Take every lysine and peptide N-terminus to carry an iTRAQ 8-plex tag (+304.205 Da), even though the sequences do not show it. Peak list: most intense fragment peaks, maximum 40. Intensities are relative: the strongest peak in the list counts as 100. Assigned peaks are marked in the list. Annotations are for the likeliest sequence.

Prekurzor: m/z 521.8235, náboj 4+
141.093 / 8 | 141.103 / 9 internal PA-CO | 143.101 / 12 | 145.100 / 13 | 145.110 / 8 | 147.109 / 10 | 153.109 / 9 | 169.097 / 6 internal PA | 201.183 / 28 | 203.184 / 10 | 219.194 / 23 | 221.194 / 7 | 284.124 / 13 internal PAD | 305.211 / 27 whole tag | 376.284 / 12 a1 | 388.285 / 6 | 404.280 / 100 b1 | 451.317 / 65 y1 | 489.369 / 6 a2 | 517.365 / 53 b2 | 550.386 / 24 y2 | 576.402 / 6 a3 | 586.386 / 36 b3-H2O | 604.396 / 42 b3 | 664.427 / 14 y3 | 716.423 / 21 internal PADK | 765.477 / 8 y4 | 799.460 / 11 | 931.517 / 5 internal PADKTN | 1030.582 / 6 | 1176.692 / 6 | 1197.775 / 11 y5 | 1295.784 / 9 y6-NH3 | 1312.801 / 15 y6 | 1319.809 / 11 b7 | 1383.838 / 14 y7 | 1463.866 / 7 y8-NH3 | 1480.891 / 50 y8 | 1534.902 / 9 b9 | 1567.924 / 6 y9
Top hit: VLSPADKTNVK
Confidence: 99%
Molecular formula: C72[13C]21H162N23[15N]3O26 | Calculated monoisotopic mass: 2083.2769 Da | Precursor mass error: -5.8 ppm | Matched intensity: 79% | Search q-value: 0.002 | Protein: Hemoglobin subunit alpha (HBA1, P69905) | Residues: 2-12 | Observed mass: 2083.265 Da | Residues the ladder does not order: none

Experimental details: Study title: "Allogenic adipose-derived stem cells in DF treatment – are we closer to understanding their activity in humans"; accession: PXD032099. This one is from Homo sapiens. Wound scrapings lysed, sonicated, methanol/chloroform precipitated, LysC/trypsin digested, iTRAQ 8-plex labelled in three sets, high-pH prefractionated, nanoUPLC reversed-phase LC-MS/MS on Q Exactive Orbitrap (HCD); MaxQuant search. Sample details: material: wound scraping; clinical group: neuropathic diabetic foot ulcer. Proteins were digested with trypsin. The data come from Q Exactive. Where isotope peaks gave a fragment's charge, it was converted to its singly charged m/z.